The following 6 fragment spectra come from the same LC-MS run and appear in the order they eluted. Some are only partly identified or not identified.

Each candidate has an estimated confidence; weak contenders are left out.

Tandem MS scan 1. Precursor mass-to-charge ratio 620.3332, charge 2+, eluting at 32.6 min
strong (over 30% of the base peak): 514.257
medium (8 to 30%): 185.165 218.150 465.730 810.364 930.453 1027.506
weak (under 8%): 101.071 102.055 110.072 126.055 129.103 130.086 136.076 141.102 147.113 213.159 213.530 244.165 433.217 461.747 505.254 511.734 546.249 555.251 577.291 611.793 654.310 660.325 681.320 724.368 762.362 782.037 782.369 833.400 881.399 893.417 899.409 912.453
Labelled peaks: [(147.113, "y1+"), (218.150, "y2+"), (762.362, "y7+"), (833.400, "y8+"), (930.453, "y9+"), (465.730, "y9++"), (1027.506, "y10+"), (514.257, "y10++"), (213.159, "b2+"), (129.103, "y1-H2O+"), (130.086, "y1-NH3+"), (505.254, "y10-H2O++"), (185.165, "a2+"), (101.071, "imm. Q"), (102.055, "imm. E")]
Plausible peptides:
- VIPPAGQTEEAK 0.99
Molecular formula: C54H90N14O19
Precursor mass error: +1.0 ppm
Share of listed intensity explained: 78%
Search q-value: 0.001
Measured neutral mass: 1238.652 Da

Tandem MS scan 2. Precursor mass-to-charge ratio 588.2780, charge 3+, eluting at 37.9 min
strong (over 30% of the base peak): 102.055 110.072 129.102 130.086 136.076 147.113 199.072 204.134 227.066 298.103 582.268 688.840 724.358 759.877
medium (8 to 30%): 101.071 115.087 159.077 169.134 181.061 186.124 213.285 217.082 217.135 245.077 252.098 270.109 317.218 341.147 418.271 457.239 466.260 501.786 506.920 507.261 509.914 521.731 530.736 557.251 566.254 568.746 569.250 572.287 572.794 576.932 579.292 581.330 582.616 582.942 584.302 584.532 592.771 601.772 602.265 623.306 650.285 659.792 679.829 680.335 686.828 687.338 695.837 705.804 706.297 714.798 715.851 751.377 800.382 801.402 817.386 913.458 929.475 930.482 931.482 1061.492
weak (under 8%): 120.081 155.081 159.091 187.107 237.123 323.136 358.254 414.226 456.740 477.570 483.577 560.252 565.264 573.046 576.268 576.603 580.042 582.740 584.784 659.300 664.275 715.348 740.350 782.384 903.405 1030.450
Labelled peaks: [(147.113, "y1+"), (204.134, "y2+"), (317.218, "y3+"), (418.271, "y4+"), (581.330, "y5+"), (466.260, "y8++"), (688.840, "y12++"), (724.358, "y13++"), (759.877, "y14++"), (506.920, "y14+++"), (817.386, "y15++"), (245.077, "b2+"), (129.102, "y1-H2O+"), (130.086, "y1-NH3+"), (186.124, "y2-H2O+"), (187.107, "y2-NH3+"), (679.829, "y12-H2O++"), (715.348, "y13-H2O++"), (715.851, "y13-NH3++"), (227.066, "b2-H2O+"), (298.103, "b3-H2O+"), (582.740, "b11-H2O++"), (664.275, "b12-H2O++"), (714.798, "b13-H2O++"), (102.055, "a1+"), (217.082, "a2+"), (582.268, "p-H2O+++"), (110.072, "imm. H"), (136.076, "imm. Y")]
Plausible peptides:
- EDAAN(-nh3)NYARGHYTIGK 0.35
- EDAANN(-nh3)YARGHYTIGK 0.35
These differ only in where the modification sits.
Measured neutral mass: 1761.812 Da

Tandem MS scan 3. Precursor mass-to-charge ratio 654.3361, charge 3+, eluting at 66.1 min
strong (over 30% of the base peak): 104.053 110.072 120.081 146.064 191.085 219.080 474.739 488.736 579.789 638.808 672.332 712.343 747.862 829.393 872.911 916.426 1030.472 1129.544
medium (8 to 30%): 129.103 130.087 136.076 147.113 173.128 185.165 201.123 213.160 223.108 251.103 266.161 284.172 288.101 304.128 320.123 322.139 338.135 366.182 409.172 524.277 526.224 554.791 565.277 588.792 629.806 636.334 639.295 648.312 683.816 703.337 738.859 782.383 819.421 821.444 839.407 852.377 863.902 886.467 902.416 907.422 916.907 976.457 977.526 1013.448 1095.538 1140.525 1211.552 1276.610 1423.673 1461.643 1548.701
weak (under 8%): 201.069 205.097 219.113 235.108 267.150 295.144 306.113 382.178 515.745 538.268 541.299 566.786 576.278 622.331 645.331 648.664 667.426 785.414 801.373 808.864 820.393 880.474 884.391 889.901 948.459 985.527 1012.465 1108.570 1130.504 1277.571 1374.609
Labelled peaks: [(147.113, "y1+"), (672.332, "y6+"), (785.414, "y7+"), (886.467, "y8+"), (985.527, "y9+"), (782.383, "b6+"), (839.407, "b7+"), (976.457, "b8+"), (488.736, "b8++"), (538.268, "b9++"), (588.792, "b10++"), (645.331, "b11++"), (129.103, "y1-H2O+"), (130.087, "y1-NH3+"), (1276.610, "y12-H2O+"), (638.808, "y12-H2O++"), (579.789, "b10-H2O++"), (636.334, "b11-H2O++"), (648.664, "p-NH3+++"), (526.224, "PGQQD internal"), (110.072, "imm. H"), (120.081, "imm. F"), (136.076, "imm. Y")]
Plausible peptides:
- YRFLSN(deam)GHVTIPGQQDK 0.75
Measured neutral mass: 1959.986 Da

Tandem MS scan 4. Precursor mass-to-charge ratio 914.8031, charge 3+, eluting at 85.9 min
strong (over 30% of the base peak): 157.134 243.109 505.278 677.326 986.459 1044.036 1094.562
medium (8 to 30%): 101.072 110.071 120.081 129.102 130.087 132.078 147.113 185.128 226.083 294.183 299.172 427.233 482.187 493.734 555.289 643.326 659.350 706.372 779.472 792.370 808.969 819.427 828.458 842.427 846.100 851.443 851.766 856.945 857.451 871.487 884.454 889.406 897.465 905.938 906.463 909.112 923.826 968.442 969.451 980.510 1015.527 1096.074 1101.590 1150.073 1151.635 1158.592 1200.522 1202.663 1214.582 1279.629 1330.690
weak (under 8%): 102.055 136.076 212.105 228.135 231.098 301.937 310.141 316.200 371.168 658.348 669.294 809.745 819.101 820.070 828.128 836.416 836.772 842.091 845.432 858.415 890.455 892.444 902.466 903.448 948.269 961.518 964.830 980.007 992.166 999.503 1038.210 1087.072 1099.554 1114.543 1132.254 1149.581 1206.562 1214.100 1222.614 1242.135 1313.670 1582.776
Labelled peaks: [(147.113, "y1+"), (294.183, "y2+"), (505.278, "y4+"), (677.326, "y6+"), (889.406, "y8+"), (986.459, "y9+"), (493.734, "y9++"), (1099.554, "y10+"), (856.945, "y15++"), (906.463, "y16++"), (980.007, "y17++"), (1015.527, "y18++"), (1044.036, "y19++"), (1094.562, "y20++"), (1158.592, "y21++"), (1222.614, "y22++"), (1279.629, "y23++"), (185.128, "b2+"), (299.172, "b3+"), (427.233, "b4+"), (555.289, "b5+"), (129.102, "y1-H2O+"), (130.087, "y1-NH3+"), (968.442, "y9-H2O+"), (897.465, "y16-H2O++"), (1149.581, "y21-H2O++"), (1150.073, "y21-NH3++"), (1214.100, "y22-NH3++"), (157.134, "a2+"), (909.112, "p-NH3+++"), (212.105, "PN internal"), (228.135, "IN internal"), (243.109, "NQ internal"), (310.141, "PPN(deam) internal"), (371.168, "NQQ internal"), (482.187, "PPN(deam)GD internal"), (101.072, "imm. Q"), (102.055, "imm. E"), (120.081, "imm. F"), (969.451, "y9-H2O+ isotope")]
Plausible peptides:
- AINQQTGAFVEISRQLPPN(deam)GDPNFK 0.98
Molecular formula: C121H188N34O39
Precursor mass error: +3.7 ppm
Share of listed intensity explained: 59%
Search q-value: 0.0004
Measured neutral mass: 2741.387 Da

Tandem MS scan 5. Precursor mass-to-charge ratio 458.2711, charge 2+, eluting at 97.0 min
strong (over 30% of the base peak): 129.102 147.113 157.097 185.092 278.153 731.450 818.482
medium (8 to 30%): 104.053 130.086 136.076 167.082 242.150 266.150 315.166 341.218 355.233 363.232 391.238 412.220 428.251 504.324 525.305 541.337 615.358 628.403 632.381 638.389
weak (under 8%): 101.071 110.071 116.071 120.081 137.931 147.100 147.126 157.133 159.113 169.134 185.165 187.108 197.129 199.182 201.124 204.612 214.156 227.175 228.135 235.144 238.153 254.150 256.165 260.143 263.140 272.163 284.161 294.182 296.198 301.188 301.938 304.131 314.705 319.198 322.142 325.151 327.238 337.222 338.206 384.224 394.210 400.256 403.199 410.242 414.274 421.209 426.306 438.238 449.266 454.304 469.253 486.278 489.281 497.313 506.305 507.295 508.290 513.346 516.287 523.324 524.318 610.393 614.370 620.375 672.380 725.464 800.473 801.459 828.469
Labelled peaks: [(147.113, "y1+"), (278.153, "y2+"), (391.238, "y3+"), (504.324, "y4+"), (632.381, "y5+"), (731.450, "y6+"), (818.482, "y7+"), (185.092, "b2+"), (284.161, "b3+"), (412.220, "b4+"), (525.305, "b5+"), (638.389, "b6+"), (129.102, "y1-H2O+"), (130.086, "y1-NH3+"), (260.143, "y2-H2O+"), (615.358, "y5-NH3+"), (800.473, "y7-H2O+"), (801.459, "y7-NH3+"), (167.082, "b2-H2O+"), (266.150, "b3-H2O+"), (394.210, "b4-H2O+"), (507.295, "b5-H2O+"), (620.375, "b6-H2O+"), (157.097, "a2+"), (256.165, "a3+"), (384.224, "a4+"), (497.313, "a5+"), (610.393, "a6+"), (449.266, "p-H2O++"), (159.113, "SV-CO internal"), (187.108, "SV internal"), (199.182, "LL-CO internal"), (214.156, "QL-CO internal"), (227.175, "LL internal"), (228.135, "VQ internal"), (242.150, "QL internal"), (315.166, "SVQ internal"), (341.218, "VQL internal"), (355.233, "QLL internal"), (428.251, "SVQL internal"), (454.304, "VQLL internal"), (486.278, "QLLM internal"), (101.071, "imm. Q"), (104.053, "imm. M")]
Plausible peptides:
- PSVQLLMK 0.99
Molecular formula: C41H74N10O11S
Precursor mass error: +1.9 ppm
Share of listed intensity explained: 82%
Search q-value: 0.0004
Measured neutral mass: 914.528 Da

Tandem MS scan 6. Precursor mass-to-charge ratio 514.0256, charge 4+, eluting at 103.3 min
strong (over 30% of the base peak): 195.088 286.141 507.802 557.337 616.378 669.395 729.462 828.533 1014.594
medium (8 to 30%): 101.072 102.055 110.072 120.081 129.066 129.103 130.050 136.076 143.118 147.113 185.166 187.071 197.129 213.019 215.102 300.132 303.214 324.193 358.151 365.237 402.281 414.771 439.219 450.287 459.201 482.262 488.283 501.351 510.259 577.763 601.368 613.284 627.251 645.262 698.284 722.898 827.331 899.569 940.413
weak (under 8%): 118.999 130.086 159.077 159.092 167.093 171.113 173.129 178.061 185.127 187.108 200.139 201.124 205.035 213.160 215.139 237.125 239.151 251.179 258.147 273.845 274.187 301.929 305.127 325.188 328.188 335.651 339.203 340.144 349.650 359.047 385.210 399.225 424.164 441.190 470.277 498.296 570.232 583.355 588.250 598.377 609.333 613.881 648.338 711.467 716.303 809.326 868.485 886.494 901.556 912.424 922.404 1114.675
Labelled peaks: [(147.113, "y1+"), (303.214, "y2+"), (402.281, "y3+"), (501.351, "y4+"), (251.179, "y4++"), (616.378, "y5+"), (729.462, "y6+"), (365.237, "y6++"), (828.533, "y7+"), (414.771, "y7++"), (899.569, "y8+"), (450.287, "y8++"), (1014.594, "y9+"), (507.802, "y9++"), (557.337, "y10++"), (613.881, "y11++"), (669.395, "y12++"), (470.277, "y13+++"), (195.088, "b2+"), (358.151, "b3+"), (459.201, "b4+"), (588.250, "b5+"), (645.262, "b6+"), (716.303, "b7+"), (827.331, "b8+"), (940.413, "b9+"), (577.763, "b11++"), (613.284, "b12++"), (129.103, "y1-H2O+"), (130.086, "y1-NH3+"), (598.377, "y5-H2O+"), (340.144, "b3-H2O+"), (441.190, "b4-H2O+"), (570.232, "b5-H2O+"), (627.251, "b6-H2O+"), (698.284, "b7-H2O+"), (349.650, "b7-H2O++"), (809.326, "b8-H2O+"), (922.404, "b9-H2O+"), (167.093, "a2+"), (912.424, "a9+"), (101.072, "GA-CO internal"), (129.066, "GA internal"), (143.118, "AV-CO internal"), (159.077, "EG-CO internal"), (171.113, "AV internal"), (185.166, "LV-CO internal"), (187.071, "EG internal"), (187.108, "VD-CO internal"), (213.160, "LV internal"), (215.102, "VD internal"), (286.141, "VDA internal"), (324.193, "E(-h2o)LV internal"), (328.188, "LVD internal"), (385.210, "VDAV internal"), (399.225, "LVDA internal"), (439.219, "E(-h2o)LVD internal"), (102.055, "imm. E"), (110.072, "imm. H"), (136.076, "imm. Y")]
Plausible peptides:
- GHYTEGAE(-h2o)LVDAVLDVVRK 0.90
Molecular formula: C91H145N25O29
Precursor mass error: +4.5 ppm
Share of listed intensity explained: 81%
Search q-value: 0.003
Measured neutral mass: 2052.073 Da

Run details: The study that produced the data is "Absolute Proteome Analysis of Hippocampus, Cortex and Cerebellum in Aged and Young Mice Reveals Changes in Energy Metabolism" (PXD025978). In terms of species, the sample is from Mus musculus. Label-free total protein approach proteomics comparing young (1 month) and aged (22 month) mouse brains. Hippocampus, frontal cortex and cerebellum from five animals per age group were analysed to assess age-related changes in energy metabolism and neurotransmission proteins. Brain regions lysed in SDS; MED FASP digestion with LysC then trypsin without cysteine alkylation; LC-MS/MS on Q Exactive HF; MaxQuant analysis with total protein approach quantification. The protease here was trypsin. Spectra from Q Exactive HF, fragmentation method HCD.